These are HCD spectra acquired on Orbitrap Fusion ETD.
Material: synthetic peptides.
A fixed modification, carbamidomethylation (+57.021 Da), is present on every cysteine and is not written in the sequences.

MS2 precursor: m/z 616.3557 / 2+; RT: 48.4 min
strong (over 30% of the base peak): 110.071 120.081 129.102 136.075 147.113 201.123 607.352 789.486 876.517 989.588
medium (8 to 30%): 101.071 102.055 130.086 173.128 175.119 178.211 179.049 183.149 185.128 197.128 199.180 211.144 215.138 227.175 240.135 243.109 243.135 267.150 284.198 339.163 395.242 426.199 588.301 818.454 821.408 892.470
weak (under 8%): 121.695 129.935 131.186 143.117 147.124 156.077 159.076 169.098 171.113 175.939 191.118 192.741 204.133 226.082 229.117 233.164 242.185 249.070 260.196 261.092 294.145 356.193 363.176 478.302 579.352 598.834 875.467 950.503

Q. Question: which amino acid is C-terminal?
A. K, lysine.

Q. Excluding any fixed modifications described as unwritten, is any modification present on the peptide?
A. No, there is none to report.

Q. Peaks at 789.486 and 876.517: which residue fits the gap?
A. With a residue mass of 87.032, serine (S) matches the gap of 87.031.

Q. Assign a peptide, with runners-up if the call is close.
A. QNLSPLTAFLK
Confidence: very high, 99%

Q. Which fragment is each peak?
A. 101.071 is a1+; 120.081 is immonium F; 129.102 is y1-H2O+; 130.086 is y1-NH3+; 147.113 is y1+; 173.128 is int LS-CO; 183.149 is int PL-CO; 197.128 is int LT-H2O; 201.123 is int LS; 211.144 is int PL; 215.138 is int LT; 226.082 is b2-NH3+; 242.185 is y2-H2O+; 243.109 is b2+; 260.196 is y2+; 339.163 is b3-NH3+; 356.193 is b3+; 395.242 is y7++; 426.199 is b4-NH3+; 478.302 is y4+; 579.352 is y5+; 607.352 is parent-H2O++; 789.486 is y7+; 876.517 is y8+

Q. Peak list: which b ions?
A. b2 and b3.

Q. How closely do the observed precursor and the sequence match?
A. Calculation gives m/z 616.3559, hence an error of -0.3 ppm.

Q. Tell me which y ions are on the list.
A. y1, y2, y4, y5, y7 and y8.